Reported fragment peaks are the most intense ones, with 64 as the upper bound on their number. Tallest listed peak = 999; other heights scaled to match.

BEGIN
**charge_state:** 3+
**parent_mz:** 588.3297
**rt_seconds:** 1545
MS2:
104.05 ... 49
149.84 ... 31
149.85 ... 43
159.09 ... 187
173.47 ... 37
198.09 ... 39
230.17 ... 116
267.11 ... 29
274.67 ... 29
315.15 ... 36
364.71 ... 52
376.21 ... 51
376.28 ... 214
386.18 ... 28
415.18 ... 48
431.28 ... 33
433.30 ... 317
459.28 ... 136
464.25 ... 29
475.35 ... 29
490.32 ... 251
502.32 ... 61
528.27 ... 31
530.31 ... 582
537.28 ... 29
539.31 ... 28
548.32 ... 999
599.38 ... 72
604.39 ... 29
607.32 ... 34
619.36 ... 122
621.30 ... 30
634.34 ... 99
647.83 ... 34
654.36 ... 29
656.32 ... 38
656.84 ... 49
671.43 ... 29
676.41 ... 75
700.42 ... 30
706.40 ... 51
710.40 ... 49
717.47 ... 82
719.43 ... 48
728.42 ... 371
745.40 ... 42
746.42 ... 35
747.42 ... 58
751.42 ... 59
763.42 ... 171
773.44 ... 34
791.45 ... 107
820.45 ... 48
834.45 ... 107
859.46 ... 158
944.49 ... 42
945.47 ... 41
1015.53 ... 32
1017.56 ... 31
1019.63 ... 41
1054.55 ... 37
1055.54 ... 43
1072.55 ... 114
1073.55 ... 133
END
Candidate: (tmt)-AIGQEMLDSVNK(tmt) (almost certain)
Theoretical neutral mass: 1761.9701 Da
Explained intensity: 24%
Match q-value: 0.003
Neutral mass: 1761.967 Da
Order taken from the database: A1-Q4, D8-V10
Peak annotations:
  104.05 imm(M)
  230.17 whole tag
  376.28 y1
  490.32 y2
  599.38 b4
  700.42 a5
  710.40 b5-H2O
  728.42 b5
  773.44 y5-H2O
  791.45 y5
  859.46 b6
  1017.56 y7-H2O

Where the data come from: The biological material was derived from Chlamydomonas reinhardtii. Conditions of this sample: material: extracellular vesicles from culture medium. Proteins were digested with trypsin. MS2 spectra: HCD, acquired on Orbitrap Fusion.